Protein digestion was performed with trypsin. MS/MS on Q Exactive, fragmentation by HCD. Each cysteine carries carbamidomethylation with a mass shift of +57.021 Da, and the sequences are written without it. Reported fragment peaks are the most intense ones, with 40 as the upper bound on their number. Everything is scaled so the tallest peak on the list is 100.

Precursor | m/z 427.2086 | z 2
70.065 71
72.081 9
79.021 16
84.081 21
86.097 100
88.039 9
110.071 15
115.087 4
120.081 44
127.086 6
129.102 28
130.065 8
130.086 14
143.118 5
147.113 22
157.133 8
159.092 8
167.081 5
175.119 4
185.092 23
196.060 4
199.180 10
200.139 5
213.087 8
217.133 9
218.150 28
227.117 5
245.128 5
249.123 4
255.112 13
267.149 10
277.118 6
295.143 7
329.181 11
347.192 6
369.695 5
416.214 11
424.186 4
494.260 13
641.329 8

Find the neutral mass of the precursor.
Take the m/z, subtract 1.00728, multiply what remains by 2, and you get 852.403 Da.

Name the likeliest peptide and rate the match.
DPFFEAK, 99%

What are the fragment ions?
70.065 → Imm-P
84.081 → Imm-K-NH3
88.039 → a1+
120.081 → Imm-F
129.102 → y1-H2O+
130.086 → y1-NH3+
147.113 → y1+
185.092 → a2+
200.139 → y2-H2O+
213.087 → b2+
217.133 → internal PF-CO
218.150 → y2+
245.128 → internal PF
249.123 → internal FE-CO
267.149 → internal FF-CO
277.118 → internal FE
295.143 → internal FF
329.181 → y3-H2O+
347.192 → y3+
369.695 → y6++
424.186 → internal FFE
494.260 → y4+
641.329 → y5+

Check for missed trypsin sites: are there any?
No.

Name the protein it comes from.
UDP-N-acetylglucosamine 2-epimerase (wecB, Q8XAR8), residues 26 to 32.